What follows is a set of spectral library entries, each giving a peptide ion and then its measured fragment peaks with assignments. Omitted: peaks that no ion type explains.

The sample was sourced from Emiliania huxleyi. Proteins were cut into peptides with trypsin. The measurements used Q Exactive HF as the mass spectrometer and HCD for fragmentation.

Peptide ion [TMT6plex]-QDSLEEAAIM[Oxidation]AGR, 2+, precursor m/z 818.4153
(158.093, 14.1) <y1-NH3>
(175.119, 23.0) <y1>
(230.170, 100.0) <whole tag>
(303.178, 6.3) <y3>
(330.234, 11.3) <a1>
(358.229, 23.2) <b1>
(386.215, 7.3) <y4-CH4SO>
(473.256, 33.1) <b2>
(560.288, 11.0) <b3>
(641.374, 9.3) <y7-CH4SO>
(645.377, 5.4) <a4>
(673.372, 9.0) <b4>
(786.416, 29.6) <parent-CH4SO++>
(802.413, 7.5) <b5>
(899.457, 4.8) <y9-CH4SO>
(931.458, 13.3) <b6>
(1002.496, 9.5) <b7>
(1073.531, 9.7) <b8>
(1099.576, 12.2) <y11-CH4SO>
How sure: 0.99